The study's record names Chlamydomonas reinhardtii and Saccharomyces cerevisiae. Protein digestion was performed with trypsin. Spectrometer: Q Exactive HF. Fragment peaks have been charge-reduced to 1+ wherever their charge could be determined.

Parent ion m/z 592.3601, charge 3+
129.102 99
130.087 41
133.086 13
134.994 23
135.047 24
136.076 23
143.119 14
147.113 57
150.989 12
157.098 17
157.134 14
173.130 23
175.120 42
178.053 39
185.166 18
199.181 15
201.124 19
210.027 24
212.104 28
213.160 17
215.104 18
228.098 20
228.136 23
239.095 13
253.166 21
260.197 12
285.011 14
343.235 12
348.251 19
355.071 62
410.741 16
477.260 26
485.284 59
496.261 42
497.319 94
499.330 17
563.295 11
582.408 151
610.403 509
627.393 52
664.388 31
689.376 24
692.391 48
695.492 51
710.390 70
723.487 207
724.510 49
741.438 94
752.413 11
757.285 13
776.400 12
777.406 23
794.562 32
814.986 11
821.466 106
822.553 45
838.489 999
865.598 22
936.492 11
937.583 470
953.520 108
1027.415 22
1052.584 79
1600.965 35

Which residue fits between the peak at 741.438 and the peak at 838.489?
The spacing comes out at 97.051. That corresponds to proline (P), residue mass 97.053.

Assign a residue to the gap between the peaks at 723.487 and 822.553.
Subtraction gives 99.066, which matches the residue mass of valine (V) (99.068).

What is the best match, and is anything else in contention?
LRLNLIVDPNQRPVK
Chance of being right: 0.99
Not ruled out: none

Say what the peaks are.
129.102 = y1-H2O | 130.087 = y1-NH3 | 147.113 = y1 | 185.166 = int IV-CO | 212.104 = int PN | 213.160 = int IV | 215.104 = int VD | 228.136 = int LN | 253.166 = b2-NH3 | 343.235 = y3 | 477.260 = y8++ | 496.261 = int PNQR | 497.319 = b4 | 499.330 = y4 | 582.408 = a5 | 610.403 = b5 | 627.393 = y5 | 695.492 = a6 | 723.487 = b6 | 741.438 = y6 | 794.562 = a7 | 814.986 = b14++ | 821.466 = y7-NH3 | 822.553 = b7 | 838.489 = y7 | 936.492 = y8-NH3 | 937.583 = b8 | 953.520 = y8 | 1052.584 = y9

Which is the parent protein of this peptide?
RNA annealing protein YRA1 (YRA1, Q12159, Saccharomyces cerevisiae), residues 151 to 165.

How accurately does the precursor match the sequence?
The deviation from the calculated m/z of 592.3599 is +0.4 ppm.

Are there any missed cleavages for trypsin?
1 skipped, after R2.

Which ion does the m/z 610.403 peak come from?
That peak, m/z 610.403, is b5: the first 5 residues (LRLNL), charge 1+.